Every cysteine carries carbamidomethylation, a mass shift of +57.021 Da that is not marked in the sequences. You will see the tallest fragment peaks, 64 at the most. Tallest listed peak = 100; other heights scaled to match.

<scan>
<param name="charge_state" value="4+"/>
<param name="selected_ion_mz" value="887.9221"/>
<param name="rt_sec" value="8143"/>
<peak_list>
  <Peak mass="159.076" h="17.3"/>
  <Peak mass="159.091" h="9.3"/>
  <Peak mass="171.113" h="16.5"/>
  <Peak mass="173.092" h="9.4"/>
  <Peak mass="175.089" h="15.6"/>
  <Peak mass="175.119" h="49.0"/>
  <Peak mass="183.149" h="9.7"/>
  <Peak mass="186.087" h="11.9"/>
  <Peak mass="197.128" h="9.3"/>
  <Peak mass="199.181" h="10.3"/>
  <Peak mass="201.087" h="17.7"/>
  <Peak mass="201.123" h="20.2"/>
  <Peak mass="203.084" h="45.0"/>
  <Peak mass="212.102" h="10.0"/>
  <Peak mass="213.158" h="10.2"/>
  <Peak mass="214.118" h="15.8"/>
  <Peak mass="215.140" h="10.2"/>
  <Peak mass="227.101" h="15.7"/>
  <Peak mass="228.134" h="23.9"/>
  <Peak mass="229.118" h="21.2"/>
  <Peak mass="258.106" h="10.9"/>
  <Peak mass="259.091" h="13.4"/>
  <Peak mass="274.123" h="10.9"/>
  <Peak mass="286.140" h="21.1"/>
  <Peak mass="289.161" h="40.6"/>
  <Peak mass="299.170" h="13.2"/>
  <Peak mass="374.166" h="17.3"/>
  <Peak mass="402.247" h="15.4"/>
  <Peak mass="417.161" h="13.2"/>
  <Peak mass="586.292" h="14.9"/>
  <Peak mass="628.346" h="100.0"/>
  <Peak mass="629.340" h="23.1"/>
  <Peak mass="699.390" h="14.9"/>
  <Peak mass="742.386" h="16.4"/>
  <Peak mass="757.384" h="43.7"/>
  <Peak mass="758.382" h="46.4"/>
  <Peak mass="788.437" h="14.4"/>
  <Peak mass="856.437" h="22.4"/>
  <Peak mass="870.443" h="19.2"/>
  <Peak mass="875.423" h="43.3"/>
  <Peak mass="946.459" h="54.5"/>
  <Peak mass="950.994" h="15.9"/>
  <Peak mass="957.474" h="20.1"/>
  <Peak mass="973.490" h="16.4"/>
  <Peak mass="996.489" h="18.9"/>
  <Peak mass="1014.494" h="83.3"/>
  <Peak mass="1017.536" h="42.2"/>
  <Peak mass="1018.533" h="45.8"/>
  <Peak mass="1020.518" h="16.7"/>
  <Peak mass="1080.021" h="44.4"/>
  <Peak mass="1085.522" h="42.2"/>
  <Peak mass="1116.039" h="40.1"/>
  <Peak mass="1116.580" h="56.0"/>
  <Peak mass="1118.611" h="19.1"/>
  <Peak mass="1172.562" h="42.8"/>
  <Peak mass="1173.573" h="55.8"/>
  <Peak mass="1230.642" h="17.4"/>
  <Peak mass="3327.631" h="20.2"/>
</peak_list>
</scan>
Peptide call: WTLNALVSAEEMGITSANIDEMSAGTNNPEINR (highly likely)
Elemental formula: C148H238N42O55S2; Intensity explained: 39%; Backbone bonds with an ion: 12 of 32; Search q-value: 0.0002; Neutral mass: 3547.659 Da; Residues the ladder does not order: W1-A5, V7-M22, P29-E30
Explained peaks: 175.119 -> y1, 289.161 -> y2, 402.247 -> y3, 628.346 -> y5, 742.386 -> y6, 856.437 -> y7, 957.474 -> y8, 1014.494 -> y9, 1085.522 -> y10, 1172.562 -> y11, 586.292 -> b5, 699.390 -> b6, 996.489 -> y9-H2O, 299.170 -> internal LNA, 374.166 -> internal TSAN, 417.161 -> internal SAEE, 159.091 -> imm W, 1173.573 -> y11 isotope

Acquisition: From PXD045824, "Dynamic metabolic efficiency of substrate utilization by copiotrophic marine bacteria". The study's record names Alteromonas macleodii and Ruegeria pomeroyi DSS-3. Conditions of this sample: strain: DSS-3; material: cells; medium: acetate. Enzyme used for proteolysis: trypsin. Which instrument? Orbitrap Fusion.